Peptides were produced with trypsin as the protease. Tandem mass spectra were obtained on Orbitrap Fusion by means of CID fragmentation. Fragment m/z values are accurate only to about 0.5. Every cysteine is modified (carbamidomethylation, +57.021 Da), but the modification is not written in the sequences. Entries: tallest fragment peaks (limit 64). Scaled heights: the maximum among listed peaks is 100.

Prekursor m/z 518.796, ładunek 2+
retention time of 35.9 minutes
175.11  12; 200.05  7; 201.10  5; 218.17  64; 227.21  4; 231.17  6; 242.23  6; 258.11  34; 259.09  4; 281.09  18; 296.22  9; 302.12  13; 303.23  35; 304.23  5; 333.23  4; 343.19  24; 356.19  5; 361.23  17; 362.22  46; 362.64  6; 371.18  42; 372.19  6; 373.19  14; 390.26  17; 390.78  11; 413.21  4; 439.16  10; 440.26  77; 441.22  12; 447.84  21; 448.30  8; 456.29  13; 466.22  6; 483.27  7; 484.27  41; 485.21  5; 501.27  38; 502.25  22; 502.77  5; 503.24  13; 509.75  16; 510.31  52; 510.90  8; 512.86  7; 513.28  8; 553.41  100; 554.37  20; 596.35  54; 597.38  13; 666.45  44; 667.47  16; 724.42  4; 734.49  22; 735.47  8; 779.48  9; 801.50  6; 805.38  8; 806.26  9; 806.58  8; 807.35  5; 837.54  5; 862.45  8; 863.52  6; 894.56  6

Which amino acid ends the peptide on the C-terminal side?
That is arginine (R).

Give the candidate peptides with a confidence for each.
AADLILHQR
Certainty: secure
Could also be: nothing close

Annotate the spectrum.
175.11 -> y(1) | 258.11 -> b(3) | 303.23 -> y(2) | 343.19 -> a(4) | 371.18 -> b(4) | 372.19 -> b(4) M+1 | 390.26 -> y(6)²⁺ | 440.26 -> y(3) | 441.22 -> y(3) M+1 | 447.84 -> y(7)²⁺ | 456.29 -> a(5) | 466.22 -> b(5)-H2O | 483.27 -> y(8)²⁺ | 484.27 -> b(5) | 485.21 -> b(5) M+1 | 509.75 -> parent-H2O²⁺ | 553.41 -> y(4) | 554.37 -> y(4) M+1 | 666.45 -> y(5) | 667.47 -> y(5) M+1 | 734.49 -> b(7) | 735.47 -> b(7) M+1 | 779.48 -> y(6) | 862.45 -> b(8) | 863.52 -> b(8) M+1 | 894.56 -> y(7)

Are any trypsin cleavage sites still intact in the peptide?
Zero.

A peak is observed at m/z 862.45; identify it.
The peak at m/z 862.45 comes from b(8), that is, the first 8 residues (AADLILHQ), charge 1+.

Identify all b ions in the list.
b3, b4, b5, b7 and b8.